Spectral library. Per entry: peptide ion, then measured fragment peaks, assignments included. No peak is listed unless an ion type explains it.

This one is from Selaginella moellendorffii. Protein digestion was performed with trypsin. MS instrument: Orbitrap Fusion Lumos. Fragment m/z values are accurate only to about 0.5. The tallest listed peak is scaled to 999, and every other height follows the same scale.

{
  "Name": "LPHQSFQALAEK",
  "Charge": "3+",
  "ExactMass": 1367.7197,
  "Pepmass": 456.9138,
  "peak_mz": [447.59, 420.07, 531.47, 659.49, 347.32, 532.51, 404.09, 547.53, 619.45, 612.10],
  "rel": [999, 405, 362, 329, 179, 119, 110, 96, 96, 91],
  "ion": ["y8++", "b7++", "y5", "y6", "y3", "y5 iso1", "y7++", "b10++", "y11-H2O++", "b11++"]
}
ID confidence: 0.99

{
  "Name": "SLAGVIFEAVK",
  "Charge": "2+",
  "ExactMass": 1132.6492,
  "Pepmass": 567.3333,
  "peak_mz": [558.14, 706.58, 933.65, 593.46, 934.69, 428.35, 987.84, 862.78, 541.58, 523.49, 410.35, 594.43, 317.29, 988.80],
  "rel": [999, 871, 744, 288, 287, 249, 204, 193, 140, 114, 109, 87, 80, 79],
  "ion": ["parent-H2O++", "y6", "y9", "y5", "y9 iso1", "b5", "b10", "y8", "b6", "b6-H2O", "b5-H2O", "y5 iso1", "y3", "b10 iso1"]
}
ID confidence: 0.99

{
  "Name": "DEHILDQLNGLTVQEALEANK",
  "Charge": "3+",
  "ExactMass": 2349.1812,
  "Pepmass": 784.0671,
  "peak_mz": [1102.91, 774.77, 945.96, 902.69, 1010.43, 1001.65, 1045.99, 853.74, 775.64, 675.68, 645.47, 903.67, 461.35, 1002.77, 574.47, 723.49, 693.96, 884.59, 568.62],
  "rel": [999, 755, 683, 648, 600, 591, 439, 346, 320, 293, 265, 261, 213, 210, 205, 203, 183, 181, 175],
  "ion": ["b20++ or y10", "y7", "b17++", "y8", "b18++", "y9", "b19++", "b15++", "y7 iso1", "b12++", "y6", "y8 iso1", "y4", "y9 iso1", "y5", "b6", "y13++", "y8-H2O", "b10++"]
}
ID confidence: 0.99

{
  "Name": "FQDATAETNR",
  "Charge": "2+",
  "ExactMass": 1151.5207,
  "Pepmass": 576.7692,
  "peak_mz": [567.63, 877.56, 878.55, 691.46, 590.42, 762.59, 519.55, 276.27, 391.27, 503.54, 634.52, 462.28, 692.44, 763.65, 390.37, 591.36, 563.39, 859.64],
  "rel": [999, 768, 331, 274, 216, 171, 124, 123, 121, 117, 115, 114, 111, 73, 70, 65, 61, 58],
  "ion": ["parent-H2O++", "y8", "y8 iso1", "y6", "y5", "y7", "y4", "b2", "b3", "y9++", "b6", "b4", "y6 iso1", "y7 iso1", "y3", "y5 iso1", "b5", "y8-H2O"]
}
ID confidence: 0.99